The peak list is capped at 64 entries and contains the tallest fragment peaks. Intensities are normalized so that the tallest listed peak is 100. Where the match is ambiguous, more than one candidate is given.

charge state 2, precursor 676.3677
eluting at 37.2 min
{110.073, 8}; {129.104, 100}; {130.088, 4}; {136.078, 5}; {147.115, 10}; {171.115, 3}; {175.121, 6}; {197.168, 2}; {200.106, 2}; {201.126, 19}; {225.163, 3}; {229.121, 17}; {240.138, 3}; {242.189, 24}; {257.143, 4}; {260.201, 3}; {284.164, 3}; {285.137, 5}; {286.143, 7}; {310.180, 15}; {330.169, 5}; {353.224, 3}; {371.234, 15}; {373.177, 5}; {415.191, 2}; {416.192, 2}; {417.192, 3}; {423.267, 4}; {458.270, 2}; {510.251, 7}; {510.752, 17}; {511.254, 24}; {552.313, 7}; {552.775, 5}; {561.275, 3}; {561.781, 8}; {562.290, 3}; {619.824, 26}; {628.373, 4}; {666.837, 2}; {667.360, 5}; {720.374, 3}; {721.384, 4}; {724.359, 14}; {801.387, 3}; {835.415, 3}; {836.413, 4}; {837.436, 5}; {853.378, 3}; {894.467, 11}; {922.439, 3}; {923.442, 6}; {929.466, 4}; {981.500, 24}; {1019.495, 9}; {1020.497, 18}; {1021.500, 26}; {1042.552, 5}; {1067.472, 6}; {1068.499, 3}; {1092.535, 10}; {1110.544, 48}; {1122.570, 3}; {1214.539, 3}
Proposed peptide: LKESGLGDEIYK
Probability: 0.50
Other possibilities: LKESGIGDEIYK (0.50)
Precursor neutral mass: 1350.721 Da
Interpreted peaks (first sequence): 129.104 is y1-H2O, 130.088 is y1-NH3, 136.078 is imm. Y, 147.115 is y1, 225.163 is b2-NH3, 242.189 is b2, 286.143 is int(LGD), 310.180 is y2, 353.224 is b3-H2O, 371.234 is b3, 423.267 is y3, 458.270 is b4, 552.313 is y4, 619.824 is y11²⁺, 628.373 is b6, 667.360 is precursor-H2O²⁺, 724.359 is y6, 894.467 is y8, 929.466 is b9, 981.500 is y9, 1042.552 is b10, 1092.535 is y10-H2O, 1110.544 is y10

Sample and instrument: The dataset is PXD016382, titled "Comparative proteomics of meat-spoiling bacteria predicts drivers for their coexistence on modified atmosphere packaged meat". Sample conditions: material: bacterial cells; medium: meat simulation medium; time: exponential growth phase. Cleavage enzyme: trypsin. Spectra from Q Exactive HF-X, fragmentation method HCD.